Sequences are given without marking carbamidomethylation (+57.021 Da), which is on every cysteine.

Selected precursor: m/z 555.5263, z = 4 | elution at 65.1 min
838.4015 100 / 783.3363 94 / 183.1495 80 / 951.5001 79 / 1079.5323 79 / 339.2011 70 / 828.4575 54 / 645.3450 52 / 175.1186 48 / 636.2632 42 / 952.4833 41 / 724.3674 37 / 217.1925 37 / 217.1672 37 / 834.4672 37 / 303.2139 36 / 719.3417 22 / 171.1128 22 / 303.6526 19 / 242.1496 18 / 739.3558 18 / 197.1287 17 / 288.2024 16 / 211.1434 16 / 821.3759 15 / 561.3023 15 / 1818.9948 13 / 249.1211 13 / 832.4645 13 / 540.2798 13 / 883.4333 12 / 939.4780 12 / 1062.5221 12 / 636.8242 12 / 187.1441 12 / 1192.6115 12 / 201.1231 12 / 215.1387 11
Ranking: {"KM[+15.9949]STGDFFPLQINYEEKR": "almost certain, 99%"}
Modified residues: oxidation on M2; Elemental formula: C99H151N25O31S; Theoretical neutral mass: 2218.0729 Da; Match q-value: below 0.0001; Organism: Streptococcus mutans
Peak assignments: 175.1186: y1, 183.1495: internal PL-CO, 211.1434: internal PL, 242.1496: internal LQ, 303.2139: y2, 339.2011: internal PLQ, 540.2798: y8^2, 561.3023: y4, 636.2632: b6, 636.8242: y10-NH3^2, 645.3450: y10^2, 724.3674: y5, 739.3558: b13-H2O^2, 783.3363: b7, 821.3759: y6-NH3, 838.4015: y6, 951.5001: y7, 1062.5221: y8-NH3, 1079.5323: y8, 1192.6115: y9

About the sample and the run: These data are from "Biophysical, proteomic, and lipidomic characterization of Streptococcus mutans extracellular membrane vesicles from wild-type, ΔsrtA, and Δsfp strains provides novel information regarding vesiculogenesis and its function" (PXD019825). The analysed material came from Streptococcus mutans serotype C. The sample: material: cytoplasmic membrane; medium: Terleckyj defined medium; genotype: srtA deletion. Peptides were generated by digestion with trypsin. MS used: Q Exactive HF.